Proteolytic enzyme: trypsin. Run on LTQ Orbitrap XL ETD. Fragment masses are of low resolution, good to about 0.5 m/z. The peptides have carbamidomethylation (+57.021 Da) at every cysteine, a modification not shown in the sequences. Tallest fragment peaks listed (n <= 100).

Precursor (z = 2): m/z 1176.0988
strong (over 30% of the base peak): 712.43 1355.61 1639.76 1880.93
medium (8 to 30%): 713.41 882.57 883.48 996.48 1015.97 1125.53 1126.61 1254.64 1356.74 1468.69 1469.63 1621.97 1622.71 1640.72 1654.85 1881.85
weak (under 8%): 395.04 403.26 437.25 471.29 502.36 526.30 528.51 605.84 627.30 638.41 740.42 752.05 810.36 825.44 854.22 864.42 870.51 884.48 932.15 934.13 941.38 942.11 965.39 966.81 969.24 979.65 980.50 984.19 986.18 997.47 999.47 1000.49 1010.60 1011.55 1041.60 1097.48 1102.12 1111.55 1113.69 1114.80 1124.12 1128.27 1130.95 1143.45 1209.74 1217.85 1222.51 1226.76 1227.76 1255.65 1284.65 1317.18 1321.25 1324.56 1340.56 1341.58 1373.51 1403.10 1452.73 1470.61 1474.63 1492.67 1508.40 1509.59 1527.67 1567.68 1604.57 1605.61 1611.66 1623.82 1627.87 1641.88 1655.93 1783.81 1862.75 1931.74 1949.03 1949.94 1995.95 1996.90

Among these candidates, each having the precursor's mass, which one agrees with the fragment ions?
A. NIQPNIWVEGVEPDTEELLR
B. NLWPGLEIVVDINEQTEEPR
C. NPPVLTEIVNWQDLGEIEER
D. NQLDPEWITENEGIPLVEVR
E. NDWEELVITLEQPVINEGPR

(D)
Matched b and y ions per candidate: 2 for A, 3 for B, 1 for C, 23 for D and 3 for E.

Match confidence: very high
Fragment ions: 403.26 = y3, 471.29 = b4, 502.36 = y4, 712.43 = y6, 713.41 = y6 isotope, 825.44 = y7, 864.42 = y8-H2O, 882.57 = y8, 996.48 = b8, 997.47 = b8 isotope, 1011.55 = y9, 1097.48 = b9, 1125.53 = y10, 1126.61 = y10 isotope, 1254.64 = y11, 1255.65 = y11 isotope, 1340.56 = b11, 1341.58 = b11 isotope, 1355.61 = y12, 1356.74 = y12 isotope, 1468.69 = y13, 1469.63 = b12, 1470.61 = b12 isotope, 1622.71 = b14-NH3, 1623.82 = b14-NH3 isotope, 1639.76 = b14, 1640.72 = b14 isotope, 1654.85 = y14, 1655.93 = y14 isotope, 1783.81 = y15, 1880.93 = y16, 1881.85 = y16 isotope, 1949.03 = b17, 1949.94 = b17 isotope, 1995.95 = y17